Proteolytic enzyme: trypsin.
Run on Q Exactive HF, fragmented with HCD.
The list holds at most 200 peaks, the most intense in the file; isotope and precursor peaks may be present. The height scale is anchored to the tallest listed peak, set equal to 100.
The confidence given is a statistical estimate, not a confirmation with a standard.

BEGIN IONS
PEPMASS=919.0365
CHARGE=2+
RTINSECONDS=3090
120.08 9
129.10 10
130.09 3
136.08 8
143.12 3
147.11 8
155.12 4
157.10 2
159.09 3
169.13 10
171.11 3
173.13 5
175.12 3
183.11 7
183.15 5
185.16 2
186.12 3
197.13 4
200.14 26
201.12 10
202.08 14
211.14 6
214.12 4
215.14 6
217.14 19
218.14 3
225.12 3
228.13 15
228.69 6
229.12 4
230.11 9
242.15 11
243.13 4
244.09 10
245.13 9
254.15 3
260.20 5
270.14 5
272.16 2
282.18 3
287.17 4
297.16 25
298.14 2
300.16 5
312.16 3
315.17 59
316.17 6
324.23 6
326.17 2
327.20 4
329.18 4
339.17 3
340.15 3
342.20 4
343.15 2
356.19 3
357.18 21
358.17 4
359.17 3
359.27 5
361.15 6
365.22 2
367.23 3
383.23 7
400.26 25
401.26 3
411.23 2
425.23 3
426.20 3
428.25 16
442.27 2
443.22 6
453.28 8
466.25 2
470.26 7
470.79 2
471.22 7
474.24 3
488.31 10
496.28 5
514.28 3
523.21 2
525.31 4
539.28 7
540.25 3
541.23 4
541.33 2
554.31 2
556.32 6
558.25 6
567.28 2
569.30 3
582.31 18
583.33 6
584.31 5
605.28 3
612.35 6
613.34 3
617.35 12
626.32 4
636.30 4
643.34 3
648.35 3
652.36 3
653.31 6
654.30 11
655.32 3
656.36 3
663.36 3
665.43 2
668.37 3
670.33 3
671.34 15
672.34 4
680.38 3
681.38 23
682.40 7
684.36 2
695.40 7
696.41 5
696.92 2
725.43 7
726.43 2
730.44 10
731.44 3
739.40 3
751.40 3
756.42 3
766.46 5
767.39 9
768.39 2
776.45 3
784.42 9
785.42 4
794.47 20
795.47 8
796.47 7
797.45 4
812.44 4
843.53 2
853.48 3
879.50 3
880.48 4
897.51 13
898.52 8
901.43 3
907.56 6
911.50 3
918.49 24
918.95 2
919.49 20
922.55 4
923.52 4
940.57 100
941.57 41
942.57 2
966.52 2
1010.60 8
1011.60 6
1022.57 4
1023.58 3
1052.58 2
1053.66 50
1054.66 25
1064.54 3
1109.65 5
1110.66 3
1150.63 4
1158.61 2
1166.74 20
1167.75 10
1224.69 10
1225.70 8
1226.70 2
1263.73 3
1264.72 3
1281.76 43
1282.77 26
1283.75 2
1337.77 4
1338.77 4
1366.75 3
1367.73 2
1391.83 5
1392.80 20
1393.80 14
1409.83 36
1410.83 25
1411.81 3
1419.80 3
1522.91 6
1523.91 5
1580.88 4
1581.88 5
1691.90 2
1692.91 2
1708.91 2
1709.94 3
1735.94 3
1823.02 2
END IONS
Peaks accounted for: 147.11 y(1) +K; 260.20 y(2) +L; 359.27 y(3) +V; 488.31 y(4) +E; 617.35 y(5) +E; 730.44 y(6) +L; 843.53 y(7) +L; 940.57 y(8) +P; 470.79 y(8)++; 1053.66 y(9) +L; 1166.74 y(10) +I; 1281.76 y(11) +D; 1409.83 y(12) +Q; 1522.91 y(13) +I; 201.12 b(2) +IS; 315.17 b(3) +N; 428.25 b(4) +I; 671.34 b(6) +QD; 784.42 b(7) +I; 129.10 y(1)-H2O; 130.09 y(1)-NH3; 1392.80 y(12)-NH3; 696.41 y(12)-H2O++; 183.11 b(2)-H2O; 297.16 b(3)-H2O; 298.14 b(3)-NH3; 411.23 b(4)-NH3; 539.28 b(5)-NH3; 654.30 b(6)-NH3; 879.50 b(8)-H2O; 880.48 b(8)-NH3; 173.13 a(2); 287.17 a(3); 400.26 a(4); 183.15 internal-LP-CO; 200.14 internal-NI-CO; 202.08 internal-SN; 211.14 internal-LP; 215.14 internal-LE-CO; 225.12 internal-LE-H2O; 228.13 internal-NI; 242.15 internal-IQ; 243.13 internal-LE; 244.09 internal-QD; 324.23 internal-ILP; 342.20 internal-DIL; 356.19 internal-NIQ; 357.18 internal-IQD; 470.26 internal-IQDI; 471.22 internal-NIQD; 582.31 internal-PLLEE; 681.38 internal-PLLEEV; 316.17 b(3) iso1; 401.26 a(4) iso1; 672.34 b(6) iso1; 696.92 y(12)-H2O++ iso1; 731.44 y(6) iso1; 785.42 b(7) iso1; 941.57 y(8) iso1; 942.57 y(8) iso2; 1054.66 y(9) iso1; 1167.75 y(10) iso1; 1282.77 y(11) iso1; 1393.80 y(12)-NH3 iso1; 1410.83 y(12) iso1; 1523.91 y(13) iso1
Peptide: ISNIQDILPLLEEVLK (confidence 99%)
Elemental formula: C84H145N19O26
Monoisotopic mass: 1836.0608 Da
Mass error: -1.3 ppm
Matched intensity: 60%
Neutral mass: 1836.058 Da